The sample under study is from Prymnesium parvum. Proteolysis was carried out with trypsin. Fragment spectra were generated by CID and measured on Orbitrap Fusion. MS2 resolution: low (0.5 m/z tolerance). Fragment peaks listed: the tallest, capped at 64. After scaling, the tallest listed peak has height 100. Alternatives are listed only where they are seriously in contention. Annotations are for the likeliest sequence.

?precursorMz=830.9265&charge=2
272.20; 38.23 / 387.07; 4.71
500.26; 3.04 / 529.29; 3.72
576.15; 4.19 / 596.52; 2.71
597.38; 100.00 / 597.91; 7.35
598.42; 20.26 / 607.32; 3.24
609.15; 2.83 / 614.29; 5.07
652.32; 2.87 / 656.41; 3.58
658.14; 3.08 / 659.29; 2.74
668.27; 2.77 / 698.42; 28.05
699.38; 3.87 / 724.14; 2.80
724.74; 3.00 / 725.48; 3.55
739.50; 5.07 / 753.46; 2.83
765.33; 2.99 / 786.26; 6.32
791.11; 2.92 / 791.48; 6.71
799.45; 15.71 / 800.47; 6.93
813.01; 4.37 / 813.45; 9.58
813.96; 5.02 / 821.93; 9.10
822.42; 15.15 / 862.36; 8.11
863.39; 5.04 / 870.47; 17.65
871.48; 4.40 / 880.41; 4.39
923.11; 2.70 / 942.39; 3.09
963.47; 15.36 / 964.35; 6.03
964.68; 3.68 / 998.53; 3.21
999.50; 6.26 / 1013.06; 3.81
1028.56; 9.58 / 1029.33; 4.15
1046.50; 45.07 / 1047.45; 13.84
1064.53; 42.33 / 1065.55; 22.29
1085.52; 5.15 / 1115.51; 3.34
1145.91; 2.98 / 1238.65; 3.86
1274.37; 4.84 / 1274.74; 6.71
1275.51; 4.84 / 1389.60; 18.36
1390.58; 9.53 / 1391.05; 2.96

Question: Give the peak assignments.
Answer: y2 +PR (272.20), y3 +D (387.07), y4 +L (500.26), y5 +P (597.38), y6 +T (698.42), y7 +T (799.45), y8 +A (870.47), y9 +Q (998.53), y10 +S (1085.52), b7 (791.48), b8 +A (862.36), b9 +T (963.47), b10 +T (1064.53), b12 +PL (1274.74), b13 +D (1389.60), b10-H2O (1046.50), prec-H2O++ (821.93), y6 13C (699.38), y7 13C (800.47), b8 13C (863.39), y8 13C (871.48), b9 13C (964.35), b10-H2O 13C (1047.45), b10 13C (1065.55), b13 13C (1390.58)

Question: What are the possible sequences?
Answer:
1. AIYLDSQATTPLDPR - secure, 99%

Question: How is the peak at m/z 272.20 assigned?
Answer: The identity of the m/z 272.20 peak is y2: the last 2 residues (PR), charge 1+.

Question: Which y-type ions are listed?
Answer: y2, y3, y4, y5, y6, y7, y8, y9 and y10.

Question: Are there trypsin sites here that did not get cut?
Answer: No missed sites.